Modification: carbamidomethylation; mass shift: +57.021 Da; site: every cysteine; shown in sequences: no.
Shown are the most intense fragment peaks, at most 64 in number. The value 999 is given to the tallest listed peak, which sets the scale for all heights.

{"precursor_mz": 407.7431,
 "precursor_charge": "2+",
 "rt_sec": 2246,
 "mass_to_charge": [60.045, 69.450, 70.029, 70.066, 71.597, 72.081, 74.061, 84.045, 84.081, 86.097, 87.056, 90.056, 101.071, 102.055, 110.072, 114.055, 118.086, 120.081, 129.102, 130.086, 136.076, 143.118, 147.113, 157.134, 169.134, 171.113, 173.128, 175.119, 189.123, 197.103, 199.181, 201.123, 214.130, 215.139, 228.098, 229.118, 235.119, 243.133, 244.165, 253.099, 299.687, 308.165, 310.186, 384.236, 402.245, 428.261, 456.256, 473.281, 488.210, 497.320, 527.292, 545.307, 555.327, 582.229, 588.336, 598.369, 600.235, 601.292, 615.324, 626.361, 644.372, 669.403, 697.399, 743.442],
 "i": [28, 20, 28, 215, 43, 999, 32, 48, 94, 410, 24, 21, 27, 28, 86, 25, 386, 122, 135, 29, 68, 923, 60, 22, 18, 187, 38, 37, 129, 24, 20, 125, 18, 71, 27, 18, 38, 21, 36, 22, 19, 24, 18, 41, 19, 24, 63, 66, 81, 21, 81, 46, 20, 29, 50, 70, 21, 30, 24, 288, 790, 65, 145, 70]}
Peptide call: AVGRLEAV - confident, 98%
Chemical formula: C35H63N11O11 | Calculated monoisotopic mass: 813.4709 Da | Error: +1.0 ppm | Explained intensity: 70% | Bonds covered: 6 of 7 | Protein's organism: Homo sapiens | Precursor neutral mass: 813.472 Da | Residues the ladder does not order: G3-R4
Peaks accounted for:
72.081 imm V
143.118 a2
644.372 y6
86.097 imm L/I
118.086 y1
626.361 b6
171.113 b2
697.399 b7
189.123 y2
215.139 int LE-CO
743.442 y7
598.369 a6
669.403 a7
456.256 int GRLE
84.045 imm E-H2O
384.236 b4
102.055 imm E
243.133 int LE
497.320 b5
214.130 int GR

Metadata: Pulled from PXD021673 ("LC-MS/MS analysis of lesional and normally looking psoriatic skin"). The sample comes from Homo sapiens. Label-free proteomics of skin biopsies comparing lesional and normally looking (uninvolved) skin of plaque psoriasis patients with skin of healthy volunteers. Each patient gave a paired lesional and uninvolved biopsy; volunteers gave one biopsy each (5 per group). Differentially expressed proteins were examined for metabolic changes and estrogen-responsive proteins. Cleaved with trypsin. Acquisition: HCD on Q Exactive.